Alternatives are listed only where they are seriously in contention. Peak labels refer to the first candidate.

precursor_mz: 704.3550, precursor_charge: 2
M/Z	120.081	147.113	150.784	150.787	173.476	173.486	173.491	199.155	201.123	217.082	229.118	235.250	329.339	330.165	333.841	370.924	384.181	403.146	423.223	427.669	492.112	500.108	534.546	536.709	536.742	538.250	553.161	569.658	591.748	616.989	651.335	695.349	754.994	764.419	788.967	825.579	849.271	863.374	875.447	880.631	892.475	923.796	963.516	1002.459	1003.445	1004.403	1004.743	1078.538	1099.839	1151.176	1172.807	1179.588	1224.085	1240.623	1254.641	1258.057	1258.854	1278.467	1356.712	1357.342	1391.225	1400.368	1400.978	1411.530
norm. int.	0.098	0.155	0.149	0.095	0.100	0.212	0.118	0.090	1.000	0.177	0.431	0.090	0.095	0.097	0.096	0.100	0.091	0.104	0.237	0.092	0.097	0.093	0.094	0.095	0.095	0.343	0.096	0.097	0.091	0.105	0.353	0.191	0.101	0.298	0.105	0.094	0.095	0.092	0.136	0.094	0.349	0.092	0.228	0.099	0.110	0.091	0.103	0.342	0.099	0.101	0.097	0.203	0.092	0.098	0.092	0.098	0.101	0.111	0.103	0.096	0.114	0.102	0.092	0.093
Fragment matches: 147.11: y1 +K, 423.22: y3 +FE, 538.25: y4 +D, 651.34: y5 +L, 764.42: y6 +I, 892.48: y7 +Q, 963.52: y8 +A, 1078.54: y9 +D, 1179.59: y10 +T, 229.12: b2 +DL, 330.17: b3 +T, 875.45: y7-NH3, 201.12: a2, 695.35: p-H2O++, 217.08: internal TD, 120.08: immonium F
What it could be:
  DLTDAQILDFEK: almost certain
Modified residues: none; Precursor mass error: +1.8 ppm; Backbone bonds with an ion: 9 of 11; Organism: Chlamydomonas reinhardtii; Residues whose order the peaks leave open: D1-L2, F10-E11

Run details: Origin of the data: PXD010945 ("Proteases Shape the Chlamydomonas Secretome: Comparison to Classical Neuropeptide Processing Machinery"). Sample organism: Chlamydomonas reinhardtii. Experimental condition: material: soluble secretome of mating gametes; extract: SDS-PAGE gel slice, tryptic digest. The enzyme used for digestion was trypsin. For these measurements the instrument was Orbitrap Fusion.